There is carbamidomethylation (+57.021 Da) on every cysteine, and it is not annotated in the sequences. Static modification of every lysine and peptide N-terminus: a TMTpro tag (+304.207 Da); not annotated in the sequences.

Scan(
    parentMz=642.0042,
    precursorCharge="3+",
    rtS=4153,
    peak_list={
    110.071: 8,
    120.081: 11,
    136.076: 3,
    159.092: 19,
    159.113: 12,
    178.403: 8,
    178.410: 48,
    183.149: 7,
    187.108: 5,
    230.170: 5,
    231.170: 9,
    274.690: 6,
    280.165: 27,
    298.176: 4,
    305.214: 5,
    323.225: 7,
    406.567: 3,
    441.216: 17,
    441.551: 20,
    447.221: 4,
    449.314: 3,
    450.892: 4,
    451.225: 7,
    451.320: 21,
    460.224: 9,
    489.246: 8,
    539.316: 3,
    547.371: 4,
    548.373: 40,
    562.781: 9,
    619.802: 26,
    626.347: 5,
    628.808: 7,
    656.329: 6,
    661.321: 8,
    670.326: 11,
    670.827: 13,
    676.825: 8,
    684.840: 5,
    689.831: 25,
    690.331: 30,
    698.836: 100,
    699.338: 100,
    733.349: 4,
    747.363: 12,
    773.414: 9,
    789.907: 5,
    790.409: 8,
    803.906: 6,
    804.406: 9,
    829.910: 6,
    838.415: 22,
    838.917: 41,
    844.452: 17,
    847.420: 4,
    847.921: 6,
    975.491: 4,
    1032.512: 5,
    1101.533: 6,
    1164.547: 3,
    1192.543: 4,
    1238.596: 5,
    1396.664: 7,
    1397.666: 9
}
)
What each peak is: immonium F at 120.081, y2 at 231.170, int PLS-H2O at 280.165, int PLS at 298.176, cleaved tag at 305.214, b5++ at 489.246, b6++ at 562.781, b7++ at 619.802, b8-H2O++ at 661.321, b8++ at 670.326, b8++ iso1 at 670.827, b9-H2O++ at 689.831, b9-H2O++ iso1 at 690.331, b9++ at 698.836, b9++ iso1 at 699.338, b10++ at 747.363, b11++ at 803.906, b11++ iso1 at 804.406, b12-H2O++ at 838.415, b12-H2O++ iso1 at 838.917, b12++ at 847.420, b12++ iso1 at 847.921, b7 at 1238.596, b9 at 1396.664, b9 iso1 at 1397.666
Potential peptides:
  REEEEFNTGPLSVL	high, 99%
Mods: only the fixed ones | Molecular formula: C78[13C]7H135N19[15N]2O29 | Calculated mass: 1922.9910 Da | Share of listed intensity explained: 58% | Cleavages seen: 8 of 13 | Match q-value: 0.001 | From protein: Small nuclear ribonucleoprotein Sm D2 (SNRPD2, P62316) | Organism: Homo sapiens | Observed mass: 1922.991 Da | Order not shown by the fragments: R1-E5, V13-L14

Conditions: Material from Homo sapiens was analysed. Conditions of this sample: strain: HCT116; material: cell lysate; extract: soluble fraction after 48-58 °C heat gradient; multiplexed treatments: water control, O-acetyl-ADP-ribose, ADP-ribose, nicotinamide, NAD, AMP (1 mM each). Proteins were digested with trypsin. The instrument was Orbitrap Fusion Lumos, and the fragmentation method was HCD.